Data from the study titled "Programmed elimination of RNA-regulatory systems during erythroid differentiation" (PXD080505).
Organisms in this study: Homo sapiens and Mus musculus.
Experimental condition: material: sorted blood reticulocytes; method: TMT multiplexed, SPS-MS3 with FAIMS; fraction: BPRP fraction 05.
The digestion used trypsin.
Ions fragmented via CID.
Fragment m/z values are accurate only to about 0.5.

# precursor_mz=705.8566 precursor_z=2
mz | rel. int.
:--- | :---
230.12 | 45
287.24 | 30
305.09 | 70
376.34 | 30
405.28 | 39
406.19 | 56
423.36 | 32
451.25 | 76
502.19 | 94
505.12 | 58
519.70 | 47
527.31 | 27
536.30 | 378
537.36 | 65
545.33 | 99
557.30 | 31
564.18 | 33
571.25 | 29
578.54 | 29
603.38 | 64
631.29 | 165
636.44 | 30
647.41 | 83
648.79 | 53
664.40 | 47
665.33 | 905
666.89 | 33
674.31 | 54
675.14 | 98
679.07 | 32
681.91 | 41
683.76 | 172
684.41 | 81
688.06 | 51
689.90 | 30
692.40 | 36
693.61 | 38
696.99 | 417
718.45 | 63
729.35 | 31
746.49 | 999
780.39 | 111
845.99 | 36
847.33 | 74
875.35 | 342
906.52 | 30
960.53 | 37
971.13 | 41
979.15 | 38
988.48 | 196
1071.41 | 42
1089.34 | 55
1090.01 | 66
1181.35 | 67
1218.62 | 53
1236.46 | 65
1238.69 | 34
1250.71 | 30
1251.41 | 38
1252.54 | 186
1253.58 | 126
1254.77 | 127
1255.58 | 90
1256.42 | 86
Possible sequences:
1. [+229.1629]-GTNEDELTFR	0.99
Formula: C57[13C]4H96N15[15N]O22
Calculated monoisotopic mass: 1409.6990 Da
Precursor mass error: -0.2 ppm
Bond coverage: 7 of 9
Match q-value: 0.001
Protein's organism: Mus musculus
Neutral mass: 1409.699 Da
Order not shown by the fragments: T2-N3, T8-F9
Labelled peaks: y3 = 423.36, y4 = 536.30, y5 = 665.33, y6 = 780.39, b1 = 287.24, b3 = 502.19, b4 = 631.29, b5 = 746.49, b6 = 875.35, b7 = 988.48, b9 = 1236.46, y2-17 = 305.09, y3-18 = 405.28, y3-17 = 406.19, y5-18 = 647.41, b5-17 = 729.35, b8-18 = 1071.41, b9-18 = 1218.62, a4 = 603.38, precursor-18^2 = 696.99, y4 13C = 537.36